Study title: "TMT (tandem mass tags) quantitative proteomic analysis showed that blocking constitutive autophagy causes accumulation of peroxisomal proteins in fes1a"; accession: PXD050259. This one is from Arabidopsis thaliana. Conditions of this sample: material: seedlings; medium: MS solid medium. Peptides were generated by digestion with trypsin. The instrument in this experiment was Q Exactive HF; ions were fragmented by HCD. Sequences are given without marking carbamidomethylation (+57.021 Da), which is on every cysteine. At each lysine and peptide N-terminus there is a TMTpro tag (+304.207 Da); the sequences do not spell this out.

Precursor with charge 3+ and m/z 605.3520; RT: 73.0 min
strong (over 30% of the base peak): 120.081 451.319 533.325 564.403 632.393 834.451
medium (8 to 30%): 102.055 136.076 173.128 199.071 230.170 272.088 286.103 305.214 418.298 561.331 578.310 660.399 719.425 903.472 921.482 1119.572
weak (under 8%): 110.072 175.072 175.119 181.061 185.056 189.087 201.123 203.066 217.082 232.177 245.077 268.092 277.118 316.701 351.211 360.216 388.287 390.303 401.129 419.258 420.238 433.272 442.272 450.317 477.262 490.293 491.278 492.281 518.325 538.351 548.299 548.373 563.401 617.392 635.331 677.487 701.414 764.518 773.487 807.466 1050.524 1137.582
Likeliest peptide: LDVSDSESLLK, probability 99%
Modifications: only the fixed ones
Formula: C67[13C]14H138N14[15N]4O27
Calculated mass: 1813.0330 Da
Intensity explained: 63%
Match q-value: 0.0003
Fragment ions: 451.319 -> y1 | 564.403 -> y2 | 677.487 -> y3 | 764.518 -> y4 | 418.298 -> b1 | 533.325 -> b2 | 632.393 -> b3 | 719.425 -> b4 | 834.451 -> b5 | 921.482 -> b6 | 1050.524 -> b7 | 701.414 -> b4-H2O | 903.472 -> b6-H2O | 390.303 -> a1 | 173.128 -> internal-SL-CO | 175.072 -> internal-SD-CO | 185.056 -> internal-SD-H2O | 189.087 -> internal-SE-CO | 199.071 -> internal-SE-H2O | 201.123 -> internal-SL | 203.066 -> internal-SD | 217.082 -> internal-SE | 102.055 -> immonium E | 305.214 -> whole tag